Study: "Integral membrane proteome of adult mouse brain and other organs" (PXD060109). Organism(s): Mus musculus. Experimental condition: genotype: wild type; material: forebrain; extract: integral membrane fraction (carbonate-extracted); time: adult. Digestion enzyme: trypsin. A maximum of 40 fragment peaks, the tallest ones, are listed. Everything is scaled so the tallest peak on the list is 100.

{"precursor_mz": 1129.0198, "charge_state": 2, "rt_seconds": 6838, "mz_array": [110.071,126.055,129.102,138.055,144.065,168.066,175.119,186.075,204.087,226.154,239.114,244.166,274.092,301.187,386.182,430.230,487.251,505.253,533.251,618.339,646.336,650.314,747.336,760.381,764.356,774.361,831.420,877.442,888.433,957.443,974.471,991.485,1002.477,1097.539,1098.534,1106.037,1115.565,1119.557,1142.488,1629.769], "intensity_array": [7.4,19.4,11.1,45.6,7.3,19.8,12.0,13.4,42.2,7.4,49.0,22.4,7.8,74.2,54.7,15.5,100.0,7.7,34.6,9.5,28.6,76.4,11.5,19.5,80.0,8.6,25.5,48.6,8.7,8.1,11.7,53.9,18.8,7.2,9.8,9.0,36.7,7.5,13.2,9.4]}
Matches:
1) THFFLNAGNLC(+47.98)NLNYGEGPK, probability 0.90
Molecular formula: C99H145N27O32S; Calculated monoisotopic mass: 2256.0270 Da; Matched intensity: 77%; Source protein: Sorting and assembly machinery component 50 homolog (Samm50, Q8BGH2); Location: 393-412; Residues the ladder does not order: T1-H2, P19-K20
Peak annotations:
110.071,H immonium
129.102,y1-H2O
226.154,y2-H2O
239.114,b2
244.166,y2
301.187,y3
386.182,b3
430.230,y4
487.251,y5
505.253,a4
533.251,b4
618.339,a5
646.336,b5
650.314,y6
760.381,b6
764.356,y7
831.420,b7
877.442,y8
888.433,b8
991.485,y9
1002.477,b9
1098.534,b10-NH3
1115.565,b10
1142.488,y10